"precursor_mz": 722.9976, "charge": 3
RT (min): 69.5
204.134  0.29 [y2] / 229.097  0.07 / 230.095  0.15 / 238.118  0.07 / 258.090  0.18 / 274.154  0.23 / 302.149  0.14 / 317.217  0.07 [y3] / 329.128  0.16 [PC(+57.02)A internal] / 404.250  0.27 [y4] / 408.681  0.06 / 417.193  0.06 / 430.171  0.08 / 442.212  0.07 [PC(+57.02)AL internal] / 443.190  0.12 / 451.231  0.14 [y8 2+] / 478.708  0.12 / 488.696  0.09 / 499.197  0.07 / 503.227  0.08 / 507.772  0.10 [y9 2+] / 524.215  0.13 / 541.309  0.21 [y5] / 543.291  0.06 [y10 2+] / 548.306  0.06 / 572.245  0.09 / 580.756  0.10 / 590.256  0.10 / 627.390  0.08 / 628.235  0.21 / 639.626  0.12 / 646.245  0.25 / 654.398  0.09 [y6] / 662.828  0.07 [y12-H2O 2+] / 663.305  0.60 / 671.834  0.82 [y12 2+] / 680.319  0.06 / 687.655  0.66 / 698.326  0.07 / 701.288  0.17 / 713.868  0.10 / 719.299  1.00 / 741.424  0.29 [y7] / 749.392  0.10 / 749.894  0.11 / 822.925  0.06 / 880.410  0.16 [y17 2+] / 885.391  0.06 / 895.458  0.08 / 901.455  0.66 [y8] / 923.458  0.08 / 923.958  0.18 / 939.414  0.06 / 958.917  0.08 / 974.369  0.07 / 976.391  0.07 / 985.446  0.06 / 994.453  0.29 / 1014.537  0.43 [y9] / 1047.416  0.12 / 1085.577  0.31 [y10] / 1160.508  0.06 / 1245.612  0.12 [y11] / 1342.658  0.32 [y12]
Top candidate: (+42.01)-M(+15.99)AFGGSSEPC(+57.02)ALC(+57.02)SLHSIGK 0.99
Modifications: acetylation on the N-terminus, oxidation on M1, carbamidomethylation on C10 and carbamidomethylation on C13
Theoretical neutral mass: 2165.9544 Da
Explained intensity: 41%
Organism: Homo sapiens
Observed mass: 2165.971 Da
Residues whose order the peaks leave open: M1-F3, G4-E8, G19-K20

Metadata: Sample species: Homo sapiens. Conditions of this sample: run type: fraction series; material: cell lysate tryptic digest; method: 2D SCX-RP UHPLC-MS/MS, long gradients; fraction: SCX 500 mM salt step. Spectra were acquired by HCD fragmentation.